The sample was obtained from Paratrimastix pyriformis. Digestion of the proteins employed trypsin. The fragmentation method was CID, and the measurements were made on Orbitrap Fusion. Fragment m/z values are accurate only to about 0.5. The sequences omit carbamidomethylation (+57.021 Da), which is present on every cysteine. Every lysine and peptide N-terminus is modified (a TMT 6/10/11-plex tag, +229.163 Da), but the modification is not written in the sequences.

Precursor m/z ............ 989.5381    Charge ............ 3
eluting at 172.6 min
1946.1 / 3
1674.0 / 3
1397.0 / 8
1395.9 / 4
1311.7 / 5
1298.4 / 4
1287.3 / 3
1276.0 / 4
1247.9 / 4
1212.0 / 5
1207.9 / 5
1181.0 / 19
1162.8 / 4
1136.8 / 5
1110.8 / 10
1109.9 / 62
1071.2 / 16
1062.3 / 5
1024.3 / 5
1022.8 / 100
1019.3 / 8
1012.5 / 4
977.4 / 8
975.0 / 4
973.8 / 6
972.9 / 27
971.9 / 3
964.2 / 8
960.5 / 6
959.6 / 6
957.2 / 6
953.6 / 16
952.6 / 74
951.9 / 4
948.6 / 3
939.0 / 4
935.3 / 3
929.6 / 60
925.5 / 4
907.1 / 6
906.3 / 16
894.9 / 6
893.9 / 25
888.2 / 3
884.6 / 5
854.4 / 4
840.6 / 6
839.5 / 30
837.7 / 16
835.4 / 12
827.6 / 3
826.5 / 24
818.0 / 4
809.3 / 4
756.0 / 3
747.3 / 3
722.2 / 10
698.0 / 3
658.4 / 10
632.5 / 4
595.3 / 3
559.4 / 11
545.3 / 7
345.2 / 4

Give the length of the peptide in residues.
It contains 26 residues.

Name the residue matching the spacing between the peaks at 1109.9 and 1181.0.
Measured gap 71.1 versus residue mass 71.0: a match to alanine (A).

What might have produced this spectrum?
IYM[+15.9949]SVLPSAGMDYLASPVPALSLGLR
Confidence: 0.99

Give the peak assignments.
{"y3": 345.2, "y5": 545.3, "y6": 658.4, "y8": 826.5, "y8 13C": 827.6, "b13²⁺": 837.7, "b5": 839.5, "b5 13C": 840.6, "b14²⁺": 893.9, "y9": 925.5, "b15²⁺": 929.6, "b6": 952.6, "b6 13C": 953.6, "y19²⁺": 959.6, "b16-H2O²⁺": 964.2, "b16²⁺": 972.9, "y10": 1022.8, "b18-H2O²⁺": 1062.3, "b18²⁺": 1071.2, "y11": 1109.9, "y11 13C": 1110.8, "b8": 1136.8, "y12-H2O": 1162.8, "y12": 1181.0, "b9": 1207.9, "b21²⁺": 1212.0, "b23²⁺": 1311.7, "b11": 1395.9, "b25²⁺": 1397.0, "b13": 1674.0}